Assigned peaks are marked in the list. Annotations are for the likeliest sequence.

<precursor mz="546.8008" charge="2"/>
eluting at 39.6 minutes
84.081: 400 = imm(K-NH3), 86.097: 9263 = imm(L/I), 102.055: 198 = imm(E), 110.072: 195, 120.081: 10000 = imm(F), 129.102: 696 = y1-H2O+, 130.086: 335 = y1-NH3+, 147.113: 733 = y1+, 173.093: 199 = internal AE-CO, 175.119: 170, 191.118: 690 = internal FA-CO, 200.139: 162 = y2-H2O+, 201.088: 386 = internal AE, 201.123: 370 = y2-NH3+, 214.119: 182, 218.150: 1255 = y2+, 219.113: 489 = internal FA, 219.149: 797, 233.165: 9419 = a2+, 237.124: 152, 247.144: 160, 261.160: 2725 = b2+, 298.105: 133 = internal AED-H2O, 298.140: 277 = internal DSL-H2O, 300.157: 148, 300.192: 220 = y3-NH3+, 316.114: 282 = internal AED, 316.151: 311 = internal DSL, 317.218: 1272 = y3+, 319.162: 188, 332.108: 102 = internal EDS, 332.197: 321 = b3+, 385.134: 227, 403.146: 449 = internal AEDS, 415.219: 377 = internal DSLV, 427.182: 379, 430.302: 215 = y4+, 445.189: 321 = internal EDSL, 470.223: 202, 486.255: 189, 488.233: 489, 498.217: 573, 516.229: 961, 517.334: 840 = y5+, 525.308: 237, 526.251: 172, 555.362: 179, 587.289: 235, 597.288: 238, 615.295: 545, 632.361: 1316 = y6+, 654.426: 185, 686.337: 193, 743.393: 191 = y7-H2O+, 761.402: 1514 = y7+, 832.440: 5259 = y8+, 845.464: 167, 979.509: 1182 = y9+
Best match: LFAEDSLVAK
Probability: 99%
Modifications: none; Precursor error: +0.7 ppm; Matched intensity: 88%; Bond coverage: 9 of 9; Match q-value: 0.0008; From protein: N-alpha-acetyltransferase NAT5 (NAT5, Q08689); Protein positions: 39-48; Taxon: Saccharomyces cerevisiae

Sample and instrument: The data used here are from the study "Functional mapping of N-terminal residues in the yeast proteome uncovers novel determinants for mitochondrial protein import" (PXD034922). Source organism: Saccharomyces cerevisiae. IgG affinity purification of protein A-tagged NAT subunits with ribosomes; overnight trypsin digestion; nanoLC C18 50 cm column, 98 min gradient; Q Exactive Plus, positive mode, Top20 data-dependent HCD. Conditions of this sample: strain: BY4741; material: cells; genotype: ARD1-protein A tagged; treatment: bait Ard1p (NatA); extract: IgG affinity purification of translating ribosomes (sel-TRAP). The protein sample was treated with trypsin for digestion. The fragments were produced by HCD.